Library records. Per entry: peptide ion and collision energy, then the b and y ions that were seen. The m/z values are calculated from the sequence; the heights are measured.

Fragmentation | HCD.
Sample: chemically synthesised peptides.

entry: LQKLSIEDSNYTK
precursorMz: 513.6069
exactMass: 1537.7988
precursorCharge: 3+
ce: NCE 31
mz: [147.113, 242.150, 248.160, 364.167, 370.245, 406.747, 411.224, 483.329, 525.267, 570.361, 612.299, 649.335, 683.445, 713.365, 727.326, 856.368, 969.452, 1056.484, 1169.568]
ab: [558, 323, 323, 29, 147, 29, 235, 118, 206, 323, 470, 558, 88, 264, 999, 705, 118, 235, 176]
ann: ["y1", "b2", "y2", "y6²⁺", "b3", "b7²⁺", "y3", "b4", "y4", "b5", "y5", "y11²⁺", "b6", "y12²⁺", "y6", "y7", "y8", "y9", "y10"]

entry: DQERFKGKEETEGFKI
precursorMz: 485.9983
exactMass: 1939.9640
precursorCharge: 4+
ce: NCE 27
mz: [132.102, 244.093, 260.197, 450.221, 464.287, 493.235, 523.619, 566.633, 569.293, 593.329, 603.964, 767.860, 841.394]
ab: [749, 500, 250, 500, 999, 500, 500, 999, 250, 500, 749, 500, 999]
ann: ["y1", "b2", "y2", "b11³⁺", "y4", "b12³⁺", "y13³⁺", "y14³⁺", "y10²⁺", "y5", "b15³⁺", "b13²⁺", "b14²⁺"]

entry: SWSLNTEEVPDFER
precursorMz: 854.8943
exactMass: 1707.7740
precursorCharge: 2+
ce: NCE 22
mz: [175.119, 274.119, 304.162, 361.151, 451.230, 474.235, 566.257, 588.278, 618.281, 663.310, 674.823, 689.325, 718.339, 762.378, 818.368, 891.421, 947.411, 1020.463, 1046.479, 1121.511, 1235.554, 1348.638, 1435.670]
ab: [37, 210, 37, 136, 62, 37, 25, 62, 12, 999, 25, 62, 62, 197, 37, 210, 49, 197, 148, 222, 259, 86, 148]
ann: ["y1", "b2", "y2", "b3", "y3", "b4", "y4", "b5", "y10²⁺", "y5", "y11²⁺", "b6", "y12²⁺", "y6", "b7", "y7", "b8", "y8", "b9", "y9", "y10", "y11", "y12"]

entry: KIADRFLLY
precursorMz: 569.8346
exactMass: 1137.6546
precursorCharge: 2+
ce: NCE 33
mz: [182.081, 242.186, 295.165, 313.223, 366.214, 422.756, 428.250, 479.298, 584.352, 711.419, 731.420, 826.446, 844.504, 897.483, 957.588, 1010.567]
ab: [140, 40, 80, 10, 10, 120, 10, 160, 20, 90, 30, 90, 170, 999, 90, 549]
ann: ["y1", "b2", "y2", "b3", "b6²⁺", "b7²⁺", "b4", "b8²⁺", "b5", "y5", "b6", "y6", "b7", "y7", "b8", "y8"]

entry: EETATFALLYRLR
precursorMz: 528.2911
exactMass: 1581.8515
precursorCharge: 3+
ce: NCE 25
mz: [259.092, 360.729, 417.271, 452.790, 526.324, 576.848, 612.367, 662.890, 727.412]
ab: [50, 20, 40, 160, 529, 999, 460, 619, 40]
ann: ["b2", "y5²⁺", "y6²⁺", "y7²⁺", "y8²⁺", "y9²⁺", "y10²⁺", "y11²⁺", "y12²⁺"]

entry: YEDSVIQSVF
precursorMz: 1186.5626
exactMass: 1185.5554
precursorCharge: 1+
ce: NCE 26
mz: [166.086, 265.155, 293.113, 352.187, 408.140, 480.245, 495.172, 593.329, 594.241, 707.325, 835.383, 922.415, 1021.484]
ab: [50, 60, 120, 70, 320, 480, 230, 380, 999, 759, 629, 519, 400]
ann: ["y1", "y2", "b2", "y3", "b3", "y4", "b4", "y5", "b5", "b6", "b7", "b8", "b9"]

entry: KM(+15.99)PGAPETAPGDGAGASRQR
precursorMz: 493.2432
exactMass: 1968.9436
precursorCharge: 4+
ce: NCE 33
mz: [175.119, 276.138, 299.655, 357.848, 364.176, 401.718, 414.700, 459.231, 487.742, 490.575, 501.249, 527.255, 536.268, 571.787, 622.311, 686.832, 727.344, 828.392, 899.429]
ab: [30, 30, 30, 320, 10, 270, 20, 40, 210, 10, 160, 40, 999, 80, 120, 30, 50, 20, 20]
ann: ["y1", "b2", "b6²⁺", "y11³⁺", "b7²⁺", "y8²⁺", "b8²⁺", "y9²⁺", "y10²⁺", "y15³⁺", "b5", "b11²⁺", "y11²⁺", "y12²⁺", "y13²⁺", "y14²⁺", "b7", "b8", "b9"]

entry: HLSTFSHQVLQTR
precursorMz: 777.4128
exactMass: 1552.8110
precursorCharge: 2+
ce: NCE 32
mz: [175.119, 251.150, 338.182, 484.767, 517.309, 558.301, 616.378, 652.341, 708.883, 744.436, 881.495, 968.527, 1115.596, 1216.643, 1303.675, 1416.759]
ab: [100, 899, 133, 67, 133, 133, 67, 266, 200, 133, 200, 300, 133, 200, 999, 100]
ann: ["y1", "b2", "b3", "y8²⁺", "y4", "y9²⁺", "y5", "y11²⁺", "y12²⁺", "y6", "y7", "y8", "y9", "y10", "y11", "y12"]

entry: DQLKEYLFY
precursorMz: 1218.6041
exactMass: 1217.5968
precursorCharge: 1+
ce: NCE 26
mz: [244.093, 329.150, 357.177, 485.272, 614.314, 777.378, 862.435, 890.462, 975.519, 1037.530, 1103.577]
ab: [280, 10, 300, 120, 569, 679, 330, 999, 100, 929, 70]
ann: ["b2", "y2", "b3", "b4", "b5", "b6", "y6", "b7", "y7", "b8", "y8"]

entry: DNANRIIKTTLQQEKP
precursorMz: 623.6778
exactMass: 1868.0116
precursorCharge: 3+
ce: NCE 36
mz: [116.071, 187.108, 230.077, 244.166, 286.133, 301.114, 501.267, 513.788, 564.312, 571.258, 620.854, 684.342, 684.883, 742.409, 748.913, 797.426, 813.434, 820.478, 843.457, 877.481, 925.521, 944.505, 1026.569, 1072.600, 1127.617, 1240.701, 1368.759]
ab: [999, 30, 230, 180, 70, 30, 40, 150, 60, 350, 40, 390, 90, 80, 80, 789, 90, 50, 80, 90, 270, 90, 50, 30, 30, 50, 40]
ann: ["y1", "y3²⁺", "b2", "y2", "b5²⁺", "b3", "y4", "b9²⁺", "b10²⁺", "b5", "b11²⁺", "b6", "b12²⁺", "y6", "b13²⁺", "b7", "b14²⁺", "y14²⁺", "y7", "b15²⁺", "b8", "y8", "b9", "y9", "b10", "b11", "b12"]

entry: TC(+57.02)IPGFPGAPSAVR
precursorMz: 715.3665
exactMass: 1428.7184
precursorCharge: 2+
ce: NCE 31
mz: [175.119, 262.086, 375.170, 377.714, 451.248, 472.222, 528.285, 529.309, 584.827, 600.346, 657.368, 676.312, 754.421, 901.489, 958.510, 1055.563, 1168.647]
ab: [20, 470, 70, 60, 30, 10, 120, 60, 40, 10, 30, 20, 539, 30, 70, 999, 40]
ann: ["y1", "b2", "b3", "y8²⁺", "y9²⁺", "b4", "y11²⁺", "y5", "y12²⁺", "y6", "y7", "b6", "y8", "y9", "y10", "y11", "y12"]

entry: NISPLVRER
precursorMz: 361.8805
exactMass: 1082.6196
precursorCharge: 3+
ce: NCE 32
mz: [175.119, 228.134, 230.635, 280.169, 304.162, 336.711, 385.238, 428.754, 460.263, 485.296, 559.331, 672.415, 769.468]
ab: [260, 40, 30, 160, 60, 220, 929, 999, 20, 60, 50, 40, 20]
ann: ["y1", "b2", "y3²⁺", "y4²⁺", "y2", "y5²⁺", "y6²⁺", "y7²⁺", "y3", "y8²⁺", "y4", "y5", "y6"]

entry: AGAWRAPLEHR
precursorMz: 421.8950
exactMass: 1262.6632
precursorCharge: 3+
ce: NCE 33
mz: [129.066, 156.593, 175.119, 200.103, 271.645, 307.164, 312.178, 355.690, 439.751, 441.220, 532.791, 542.283, 554.305, 568.310, 596.820, 613.320, 651.357, 722.394, 823.457]
ab: [160, 20, 260, 20, 20, 10, 390, 20, 100, 150, 370, 90, 90, 360, 999, 60, 160, 120, 10]
ann: ["b2", "y2²⁺", "y1", "b3", "b5²⁺", "b6²⁺", "y2", "b7²⁺", "y7²⁺", "y3", "y8²⁺", "b5", "y4", "y9²⁺", "y10²⁺", "b6", "y5", "y6", "b8"]